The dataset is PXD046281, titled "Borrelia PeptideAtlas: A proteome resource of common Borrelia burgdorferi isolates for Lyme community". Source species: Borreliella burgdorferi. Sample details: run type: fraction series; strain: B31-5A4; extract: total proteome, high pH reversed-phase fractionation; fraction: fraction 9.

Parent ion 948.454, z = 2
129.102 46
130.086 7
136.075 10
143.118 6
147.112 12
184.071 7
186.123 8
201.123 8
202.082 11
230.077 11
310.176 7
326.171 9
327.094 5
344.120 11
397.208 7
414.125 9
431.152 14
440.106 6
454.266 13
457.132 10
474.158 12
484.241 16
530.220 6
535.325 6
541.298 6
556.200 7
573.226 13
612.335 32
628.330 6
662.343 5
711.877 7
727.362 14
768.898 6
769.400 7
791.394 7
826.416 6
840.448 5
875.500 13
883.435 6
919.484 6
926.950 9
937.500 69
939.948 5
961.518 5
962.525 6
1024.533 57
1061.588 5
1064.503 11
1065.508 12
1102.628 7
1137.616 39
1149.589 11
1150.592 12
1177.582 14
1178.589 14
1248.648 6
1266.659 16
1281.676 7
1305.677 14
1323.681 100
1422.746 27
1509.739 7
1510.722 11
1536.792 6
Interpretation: [Acetyl]-SN[Deamidated]N[Deamidated]NVGELSPLDKSSYK
Conf.: likely, 70%
Other candidates: [Acetyl]-SNN[Deamidated]NVGELSPLDKSSYK at M+1 - unlikely, 10%; [Acetyl]-SN[Deamidated]NN[Deamidated]VGELSPLDKSSYK - unlikely, 5%
Measured neutral mass: 1894.893 Da
What each peak is for the first candidate: y1-18 129.102 | y1-17 130.086 | imm(Y) 136.075 | y1 147.112 | internal LS 201.123 | internal N[Deamidated]N-28 202.082 | internal N[Deamidated]N 230.077 | y2 310.176 | internal PLD 326.171 | y3 397.208 | internal PLDK 454.266 | y4 484.241 | internal PLDKS 541.298 | y5 612.335 | internal PLDKSS 628.330 | y12^2+ 662.343 | y13^2+ 711.877 | y6 727.362 | y14^2+ 768.898 | y14^2+ iso1 769.400 | y15^2+ 826.416 | y7 840.448 | y8-18 919.484 | y8 937.500 | y9 1024.533 | y10 1137.616 | y11-18 1248.648 | y11 1266.659 | y12-18 1305.677 | y12 1323.681 | y13 1422.746 | y14 1536.792